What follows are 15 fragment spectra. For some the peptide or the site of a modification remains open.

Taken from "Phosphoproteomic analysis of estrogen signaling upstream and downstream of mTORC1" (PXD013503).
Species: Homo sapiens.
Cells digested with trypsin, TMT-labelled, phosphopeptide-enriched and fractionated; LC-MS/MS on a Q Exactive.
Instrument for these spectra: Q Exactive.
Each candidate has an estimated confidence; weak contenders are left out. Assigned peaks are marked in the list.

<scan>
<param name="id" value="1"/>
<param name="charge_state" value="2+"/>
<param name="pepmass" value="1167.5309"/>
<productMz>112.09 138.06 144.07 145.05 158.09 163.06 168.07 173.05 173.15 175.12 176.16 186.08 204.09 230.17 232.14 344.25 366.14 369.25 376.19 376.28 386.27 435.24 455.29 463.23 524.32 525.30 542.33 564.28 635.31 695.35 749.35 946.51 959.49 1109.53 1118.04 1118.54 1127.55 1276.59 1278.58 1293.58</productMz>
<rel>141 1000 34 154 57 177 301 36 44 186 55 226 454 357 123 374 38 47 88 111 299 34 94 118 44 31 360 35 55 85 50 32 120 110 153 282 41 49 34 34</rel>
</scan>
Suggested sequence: unidentified
Observed mass: 2333.047 Da

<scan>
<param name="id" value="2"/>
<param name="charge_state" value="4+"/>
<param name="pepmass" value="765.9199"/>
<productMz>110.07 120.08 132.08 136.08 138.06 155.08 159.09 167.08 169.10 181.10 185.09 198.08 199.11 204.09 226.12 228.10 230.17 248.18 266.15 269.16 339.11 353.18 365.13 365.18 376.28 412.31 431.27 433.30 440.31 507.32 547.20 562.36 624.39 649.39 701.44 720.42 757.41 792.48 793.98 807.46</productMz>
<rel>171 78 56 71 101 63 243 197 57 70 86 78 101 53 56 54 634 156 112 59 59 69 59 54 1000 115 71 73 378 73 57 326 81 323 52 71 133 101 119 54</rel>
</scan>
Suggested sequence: unassigned
Observed mass: 3059.650 Da

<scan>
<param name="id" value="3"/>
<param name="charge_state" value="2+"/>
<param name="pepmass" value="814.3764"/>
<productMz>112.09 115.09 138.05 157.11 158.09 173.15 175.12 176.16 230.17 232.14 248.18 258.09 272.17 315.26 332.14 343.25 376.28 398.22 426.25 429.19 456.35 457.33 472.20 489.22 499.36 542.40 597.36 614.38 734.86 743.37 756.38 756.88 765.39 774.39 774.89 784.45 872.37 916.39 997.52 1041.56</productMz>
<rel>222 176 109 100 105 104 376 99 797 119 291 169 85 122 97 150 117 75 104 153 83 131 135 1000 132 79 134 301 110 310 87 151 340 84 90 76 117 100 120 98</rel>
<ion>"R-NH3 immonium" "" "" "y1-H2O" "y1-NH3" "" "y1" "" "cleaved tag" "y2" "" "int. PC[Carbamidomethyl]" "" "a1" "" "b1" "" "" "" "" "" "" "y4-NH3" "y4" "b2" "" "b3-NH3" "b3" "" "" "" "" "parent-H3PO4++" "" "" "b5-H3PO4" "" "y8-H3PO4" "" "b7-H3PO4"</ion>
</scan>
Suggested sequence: [TMT6plex]-IRDTS[Phospho]QEPC[Carbamidomethyl]GR (prob. 0.65) / [TMT6plex]-IRDT[Phospho]SQEPC[Carbamidomethyl]GR (prob. 0.35)
Positional isomers that this scan does not fully resolve.
From protein: Ankyrin-3 (ANK3, Q12955)
Observed mass: 1626.738 Da

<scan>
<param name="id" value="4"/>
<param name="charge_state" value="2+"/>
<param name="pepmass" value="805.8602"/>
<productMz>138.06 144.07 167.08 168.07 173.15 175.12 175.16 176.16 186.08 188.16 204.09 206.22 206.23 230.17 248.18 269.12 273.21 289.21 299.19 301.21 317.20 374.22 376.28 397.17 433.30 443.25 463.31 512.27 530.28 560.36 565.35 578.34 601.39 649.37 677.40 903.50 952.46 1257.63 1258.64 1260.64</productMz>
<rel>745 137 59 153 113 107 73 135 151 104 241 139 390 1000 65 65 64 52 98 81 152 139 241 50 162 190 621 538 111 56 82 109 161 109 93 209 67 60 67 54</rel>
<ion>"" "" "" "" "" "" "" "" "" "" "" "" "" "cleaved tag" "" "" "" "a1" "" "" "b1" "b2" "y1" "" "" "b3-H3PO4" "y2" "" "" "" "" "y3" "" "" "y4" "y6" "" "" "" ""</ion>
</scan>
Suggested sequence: [TMT6plex]-SGS[Phospho]S[Phospho]PEVDSK[TMT6plex] (prob. 0.95)
Precursor mass error: +0.9 ppm
Explained intensity: 39%
From protein: Serine/arginine repetitive matrix protein 2 (SRRM2, Q9UQ35)
Observed mass: 1609.706 Da
Residues the ladder does not order: P5-E6

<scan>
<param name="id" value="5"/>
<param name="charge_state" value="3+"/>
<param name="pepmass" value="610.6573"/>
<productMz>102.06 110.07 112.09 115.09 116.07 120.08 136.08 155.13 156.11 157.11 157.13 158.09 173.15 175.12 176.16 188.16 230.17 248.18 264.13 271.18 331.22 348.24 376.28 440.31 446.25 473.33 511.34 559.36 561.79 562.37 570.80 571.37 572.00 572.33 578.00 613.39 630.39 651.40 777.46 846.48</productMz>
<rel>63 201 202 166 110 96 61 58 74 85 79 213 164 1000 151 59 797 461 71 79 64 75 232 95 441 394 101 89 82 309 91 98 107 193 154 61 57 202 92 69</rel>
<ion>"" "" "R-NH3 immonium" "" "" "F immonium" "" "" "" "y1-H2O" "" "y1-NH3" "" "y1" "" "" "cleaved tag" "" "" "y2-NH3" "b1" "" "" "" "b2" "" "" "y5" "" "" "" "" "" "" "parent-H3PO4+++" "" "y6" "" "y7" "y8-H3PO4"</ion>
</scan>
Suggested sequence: [TMT6plex]-TDRRQS[Phospho]FASLALR (prob. 0.99)
Precursor mass error: -0.6 ppm
Explained intensity: 48%
From protein: Ankyrin-3 (ANK3, Q12955)
Observed mass: 1828.950 Da
Residues the ladder does not order: R3-S6, S9-L12

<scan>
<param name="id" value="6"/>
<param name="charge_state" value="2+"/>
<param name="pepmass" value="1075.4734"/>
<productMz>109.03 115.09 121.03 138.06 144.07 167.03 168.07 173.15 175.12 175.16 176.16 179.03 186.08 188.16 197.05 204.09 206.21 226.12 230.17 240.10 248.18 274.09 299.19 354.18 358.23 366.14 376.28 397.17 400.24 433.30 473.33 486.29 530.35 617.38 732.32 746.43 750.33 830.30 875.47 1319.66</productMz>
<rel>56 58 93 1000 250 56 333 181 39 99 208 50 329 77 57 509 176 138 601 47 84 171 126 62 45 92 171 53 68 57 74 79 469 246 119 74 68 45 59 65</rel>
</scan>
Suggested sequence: none found
Observed mass: 2148.932 Da

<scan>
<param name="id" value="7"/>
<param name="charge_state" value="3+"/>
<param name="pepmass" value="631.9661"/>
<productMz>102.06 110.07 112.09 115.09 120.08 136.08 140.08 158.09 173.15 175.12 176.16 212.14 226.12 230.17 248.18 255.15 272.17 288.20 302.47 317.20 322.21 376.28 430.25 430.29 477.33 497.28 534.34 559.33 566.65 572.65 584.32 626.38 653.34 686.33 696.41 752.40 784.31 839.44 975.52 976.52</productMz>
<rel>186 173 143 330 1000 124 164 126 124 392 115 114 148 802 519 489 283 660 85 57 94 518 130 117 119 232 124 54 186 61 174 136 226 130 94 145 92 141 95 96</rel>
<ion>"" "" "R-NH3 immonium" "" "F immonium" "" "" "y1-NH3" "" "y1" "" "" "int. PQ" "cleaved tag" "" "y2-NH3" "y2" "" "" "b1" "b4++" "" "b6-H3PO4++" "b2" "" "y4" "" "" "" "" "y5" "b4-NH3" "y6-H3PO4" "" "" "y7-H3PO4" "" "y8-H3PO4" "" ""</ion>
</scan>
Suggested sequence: [TMT6plex]-SLGRFS[Phospho]SVS[Phospho]SPQPR (prob. 0.80) / [TMT6plex]-SLGRFS[Phospho]SVSS[Phospho]PQPR (prob. 0.15)
Positional isomers that this scan does not fully resolve.
From protein: NHS-like protein 3 (NHSL3, Q9P206)
Observed mass: 1892.876 Da

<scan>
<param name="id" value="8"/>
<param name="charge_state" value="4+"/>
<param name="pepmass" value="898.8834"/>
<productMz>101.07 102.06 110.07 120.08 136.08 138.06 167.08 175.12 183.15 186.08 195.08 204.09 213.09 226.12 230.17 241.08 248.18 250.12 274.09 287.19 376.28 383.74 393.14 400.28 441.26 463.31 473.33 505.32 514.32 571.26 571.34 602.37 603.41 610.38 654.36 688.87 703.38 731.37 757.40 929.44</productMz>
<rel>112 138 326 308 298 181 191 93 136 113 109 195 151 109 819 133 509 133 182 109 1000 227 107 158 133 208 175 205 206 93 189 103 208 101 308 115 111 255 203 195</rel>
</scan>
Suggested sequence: none found
Observed mass: 3591.504 Da

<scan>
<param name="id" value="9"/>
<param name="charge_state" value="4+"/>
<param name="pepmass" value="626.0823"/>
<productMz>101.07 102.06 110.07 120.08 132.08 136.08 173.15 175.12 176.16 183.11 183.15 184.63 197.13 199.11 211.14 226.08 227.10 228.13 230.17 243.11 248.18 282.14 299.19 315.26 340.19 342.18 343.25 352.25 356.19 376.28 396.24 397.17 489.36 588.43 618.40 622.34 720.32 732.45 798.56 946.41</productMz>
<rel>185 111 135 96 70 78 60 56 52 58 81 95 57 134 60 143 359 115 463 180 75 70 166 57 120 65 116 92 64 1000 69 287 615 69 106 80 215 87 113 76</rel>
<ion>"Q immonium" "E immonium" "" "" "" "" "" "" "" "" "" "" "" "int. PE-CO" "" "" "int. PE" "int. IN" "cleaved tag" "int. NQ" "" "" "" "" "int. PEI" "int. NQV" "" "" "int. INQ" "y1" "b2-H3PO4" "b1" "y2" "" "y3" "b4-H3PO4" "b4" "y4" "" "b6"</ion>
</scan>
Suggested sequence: [TMT6plex]-S[Phospho]PPEPEIINQVQQNELK[TMT6plex] (prob. 0.99)
Precursor mass error: +0.8 ppm
Explained intensity: 71%
From protein: Phosphatidylinositide phosphatase SAC2 (INPP5F, Q9Y2H2)
Observed mass: 2500.300 Da
Residues the ladder does not order: P2-E4, P5-E6, I7-Q13

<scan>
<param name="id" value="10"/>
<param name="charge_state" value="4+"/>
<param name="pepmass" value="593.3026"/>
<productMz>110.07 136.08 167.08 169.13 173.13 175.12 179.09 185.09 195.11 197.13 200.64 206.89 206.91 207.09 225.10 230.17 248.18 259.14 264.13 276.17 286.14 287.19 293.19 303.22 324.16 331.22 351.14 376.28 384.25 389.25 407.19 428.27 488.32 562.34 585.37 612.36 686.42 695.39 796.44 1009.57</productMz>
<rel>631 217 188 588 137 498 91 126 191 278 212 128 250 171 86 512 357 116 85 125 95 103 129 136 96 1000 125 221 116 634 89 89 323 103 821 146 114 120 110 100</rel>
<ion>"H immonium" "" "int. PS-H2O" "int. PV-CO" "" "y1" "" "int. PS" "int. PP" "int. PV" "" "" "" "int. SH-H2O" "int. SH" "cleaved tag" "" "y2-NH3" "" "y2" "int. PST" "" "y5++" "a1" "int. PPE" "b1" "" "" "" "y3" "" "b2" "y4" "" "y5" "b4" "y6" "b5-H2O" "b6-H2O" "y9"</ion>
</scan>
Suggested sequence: [TMT6plex]-TPPSTTVGSHS[Phospho]PPETPVLTR (prob. 0.55) / [TMT6plex]-TPPSTTVGS[Phospho]HSPPETPVLTR (prob. 0.15) / [TMT6plex]-TPPSTT[Phospho]VGSHSPPETPVLTR (prob. 0.10) / [TMT6plex]-TPPST[Phospho]TVGSHSPPETPVLTR (prob. 0.10)
Positional isomers that this scan does not fully resolve.
From protein: MYND-type zinc finger-containing chromatin reader ZMYND8 (ZMYND8, Q9ULU4)
Observed mass: 2369.181 Da

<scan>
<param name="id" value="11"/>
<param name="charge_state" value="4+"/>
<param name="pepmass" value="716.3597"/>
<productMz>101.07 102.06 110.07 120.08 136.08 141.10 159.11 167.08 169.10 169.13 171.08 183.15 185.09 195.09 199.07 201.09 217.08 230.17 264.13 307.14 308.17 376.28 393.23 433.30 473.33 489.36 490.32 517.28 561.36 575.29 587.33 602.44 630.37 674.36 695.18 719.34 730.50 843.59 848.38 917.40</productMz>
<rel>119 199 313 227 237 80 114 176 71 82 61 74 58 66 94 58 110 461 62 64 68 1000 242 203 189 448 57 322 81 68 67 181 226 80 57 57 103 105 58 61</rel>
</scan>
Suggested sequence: none found
Observed mass: 2861.410 Da

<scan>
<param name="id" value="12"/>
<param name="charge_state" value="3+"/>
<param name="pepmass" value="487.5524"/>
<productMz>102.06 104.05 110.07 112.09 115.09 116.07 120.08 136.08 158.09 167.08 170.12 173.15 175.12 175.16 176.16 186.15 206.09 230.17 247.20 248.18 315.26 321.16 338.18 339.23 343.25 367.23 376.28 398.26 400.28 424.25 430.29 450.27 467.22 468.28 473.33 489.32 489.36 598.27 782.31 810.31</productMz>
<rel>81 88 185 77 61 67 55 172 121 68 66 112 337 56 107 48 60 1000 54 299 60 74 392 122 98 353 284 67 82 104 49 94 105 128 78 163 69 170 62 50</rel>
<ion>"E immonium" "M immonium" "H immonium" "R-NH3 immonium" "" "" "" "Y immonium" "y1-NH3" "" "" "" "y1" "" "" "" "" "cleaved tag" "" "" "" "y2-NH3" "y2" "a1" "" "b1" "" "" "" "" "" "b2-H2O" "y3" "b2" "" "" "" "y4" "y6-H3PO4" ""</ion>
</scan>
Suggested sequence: [TMT6plex]-HTLS[Phospho]DMEYR (prob. 0.98)
Precursor mass error: -1.1 ppm
Explained intensity: 62%
From protein: Protein POF1B (POF1B, Q8WVV4)
Observed mass: 1459.635 Da
Residues the ladder does not order: L3-D5

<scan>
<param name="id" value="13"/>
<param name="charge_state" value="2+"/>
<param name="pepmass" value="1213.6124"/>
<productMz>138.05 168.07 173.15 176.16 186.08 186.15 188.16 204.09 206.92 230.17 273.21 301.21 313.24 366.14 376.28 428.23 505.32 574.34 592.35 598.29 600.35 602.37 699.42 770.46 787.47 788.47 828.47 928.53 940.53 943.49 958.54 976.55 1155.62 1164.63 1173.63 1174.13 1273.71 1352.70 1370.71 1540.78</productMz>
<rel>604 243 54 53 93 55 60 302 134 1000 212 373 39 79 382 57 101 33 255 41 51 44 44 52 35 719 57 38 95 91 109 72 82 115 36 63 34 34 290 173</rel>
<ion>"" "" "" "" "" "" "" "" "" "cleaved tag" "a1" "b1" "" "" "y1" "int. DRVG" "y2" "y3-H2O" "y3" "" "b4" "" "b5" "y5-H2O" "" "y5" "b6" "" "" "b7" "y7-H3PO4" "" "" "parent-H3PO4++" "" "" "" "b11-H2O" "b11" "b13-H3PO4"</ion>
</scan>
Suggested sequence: [TMT6plex]-APTTVEDRVGDST[Phospho]PVSEK[TMT6plex] (prob. 0.85) / [TMT6plex]-APTTVEDRVGDS[Phospho]TPVSEK[TMT6plex] (prob. 0.15)
Positional isomers that this scan does not fully resolve.
Precursor mass error: -1.7 ppm
Explained intensity: 65%
From protein: Golgi reassembly-stacking protein 2 (GORASP2, Q9H8Y8)
Observed mass: 2425.210 Da
Residues the ladder does not order: P2-T4, R8-D11, S12-T13, P14-V15

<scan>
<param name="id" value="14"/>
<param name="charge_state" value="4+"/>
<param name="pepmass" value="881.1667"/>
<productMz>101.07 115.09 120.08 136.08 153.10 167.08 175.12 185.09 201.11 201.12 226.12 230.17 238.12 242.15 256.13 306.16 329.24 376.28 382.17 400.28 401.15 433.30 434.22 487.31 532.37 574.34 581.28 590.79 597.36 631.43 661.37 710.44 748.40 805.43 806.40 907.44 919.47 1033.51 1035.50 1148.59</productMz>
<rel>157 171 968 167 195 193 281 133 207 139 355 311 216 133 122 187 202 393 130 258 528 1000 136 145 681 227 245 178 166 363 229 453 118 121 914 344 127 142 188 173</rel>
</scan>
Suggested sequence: unidentified
Observed mass: 3520.638 Da

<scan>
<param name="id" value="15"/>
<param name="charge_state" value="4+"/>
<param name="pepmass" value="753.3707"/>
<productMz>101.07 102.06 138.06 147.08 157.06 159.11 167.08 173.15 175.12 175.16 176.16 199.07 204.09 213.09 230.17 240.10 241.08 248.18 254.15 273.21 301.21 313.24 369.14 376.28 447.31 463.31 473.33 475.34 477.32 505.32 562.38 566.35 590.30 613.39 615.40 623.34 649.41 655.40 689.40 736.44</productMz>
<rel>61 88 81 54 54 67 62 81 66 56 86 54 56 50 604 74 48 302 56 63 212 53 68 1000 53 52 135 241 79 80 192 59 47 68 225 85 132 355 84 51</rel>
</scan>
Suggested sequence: unknown
Observed mass: 3009.454 Da